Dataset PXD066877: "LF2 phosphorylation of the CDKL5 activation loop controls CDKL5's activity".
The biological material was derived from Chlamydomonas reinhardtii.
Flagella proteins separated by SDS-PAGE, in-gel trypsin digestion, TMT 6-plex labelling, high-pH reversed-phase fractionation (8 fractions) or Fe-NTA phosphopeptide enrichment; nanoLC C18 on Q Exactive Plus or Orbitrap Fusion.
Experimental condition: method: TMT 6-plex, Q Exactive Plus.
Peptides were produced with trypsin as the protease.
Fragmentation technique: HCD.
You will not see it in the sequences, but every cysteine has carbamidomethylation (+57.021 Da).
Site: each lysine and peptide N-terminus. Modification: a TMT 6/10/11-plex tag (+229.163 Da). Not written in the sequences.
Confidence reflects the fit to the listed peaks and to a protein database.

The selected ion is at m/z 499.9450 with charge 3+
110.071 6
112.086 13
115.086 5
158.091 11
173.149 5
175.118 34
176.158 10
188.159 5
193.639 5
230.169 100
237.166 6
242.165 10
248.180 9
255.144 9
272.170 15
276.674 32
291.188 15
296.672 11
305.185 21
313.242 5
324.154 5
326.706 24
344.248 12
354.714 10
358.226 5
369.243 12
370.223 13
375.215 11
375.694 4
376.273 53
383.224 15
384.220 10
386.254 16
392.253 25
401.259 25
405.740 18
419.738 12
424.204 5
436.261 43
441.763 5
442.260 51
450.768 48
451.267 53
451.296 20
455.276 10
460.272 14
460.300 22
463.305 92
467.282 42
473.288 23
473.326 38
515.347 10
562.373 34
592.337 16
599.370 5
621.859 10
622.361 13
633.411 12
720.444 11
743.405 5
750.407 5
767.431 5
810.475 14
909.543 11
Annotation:
376.273 y1 +K
463.305 y2 +S
562.373 y3 +V
633.411 y4 +A
720.444 y5 +S
193.639 b1 2+ +R
242.165 b2 2+ +P
276.674 b3-H3PO4 2+
305.185 b4-H3PO4 2+
767.431 b6-H3PO4
384.220 b6-H3PO4 2+
424.204 b6-H2O 2+
419.738 b7-H3PO4 2+
467.282 precursor-H3PO4 3+
112.086 imm(R-NH3)
230.169 intact tag
Plausible peptides: {"RPS[+79.9663]GASAVSK": "very high"}
Mods: phosphorylation on S3
Molecular formula: C55[13C]8H111N16[15N]2O21P
Share of listed intensity explained: 38%
Protein: Uncharacterized protein (CHLRE_04g216000v5, A0A2K3DTQ6)
Location: 791-800
Organism: Chlamydomonas reinhardtii
Observed mass: 1496.813 Da